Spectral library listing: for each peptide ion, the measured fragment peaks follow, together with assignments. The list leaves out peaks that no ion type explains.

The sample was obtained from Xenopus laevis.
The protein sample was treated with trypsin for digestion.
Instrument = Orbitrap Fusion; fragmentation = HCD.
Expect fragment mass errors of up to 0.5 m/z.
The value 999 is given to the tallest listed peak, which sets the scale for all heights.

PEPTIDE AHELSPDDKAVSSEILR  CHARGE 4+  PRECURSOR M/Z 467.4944
175.06 [999] <y(1)+>
201.12 [285] <y(3)++>
209.12 [599] <b(2)+>
288.17 [801] <y(2)+>
338.06 [517] <b(3)+>
401.19 [730] <y(3)+>
488.18 [571] <b(9)-H2O++>
512.25 [291] <y(4)-H2O+>
538.15 [370] <b(5)+>
599.35 [287] <y(5)-H2O+ or y(16)+++>
704.33 [227] <y(6)+>
874.39 [167] <y(8)+>
1064.54 [42] <b(10)+>
1215.62 [41] <y(11)-NH3+>
Est. probability: 99%

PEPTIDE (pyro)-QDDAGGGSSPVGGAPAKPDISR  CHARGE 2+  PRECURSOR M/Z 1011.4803
175.11 [155] <y(1)+>
262.14 [124] <y(2)+>
375.17 [275] <y(3)+>
412.99 [108] <b(4)+>
470.10 [163] <b(5)+>
526.99 [313] <b(6)+>
584.22 [481] <y(12)++ or b(7)+>
587.14 [863] <y(5)+>
588.14 [294] <y(5)+ 13C>
633.27 [486] <y(13)++>
671.20 [129] <b(8)+>
676.43 [279] <y(14)++>
715.32 [186] <y(6)+>
740.14 [310] <b(9)-H2O+>
805.56 [275] <y(18)++>
841.26 [320] <y(19)++>
883.40 [999] <y(8)+>
884.33 [382] <y(8)+ 13C>
898.70 [191] <y(20)++>
954.35 [185] <b(11)+>
993.32 [164] <b(12)-H2O+>
994.22 [233] <b(12)-NH3+>
1003.39 [199] <parent-NH3++>
1068.50 [602] <y(11)+>
1069.46 [362] <y(11)+ 13C>
1167.55 [105] <y(12)+>
1168.69 [88] <y(12)+ 13C>
1264.61 [356] <y(13)+>
1265.52 [343] <y(13)+ 13C>
1351.62 [100] <y(14)+>
Est. probability: 99%

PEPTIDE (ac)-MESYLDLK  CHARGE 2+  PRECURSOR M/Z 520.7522
136.03 [539] <Y immonium>
145.95 [999] <a(1)+>
174.02 [532] <b(1)+>
260.08 [967] <y(2)+>
375.18 [638] <y(3)+>
488.16 [420] <y(4)+>
489.14 [115] <y(4)+ 13C>
651.26 [262] <y(5)+>
738.26 [666] <y(6)+>
739.32 [237] <y(6)+ 13C>
781.18 [59] <b(6)+>
849.43 [159] <y(7)-H2O+>
867.35 [551] <y(7)+>
Est. probability: 99%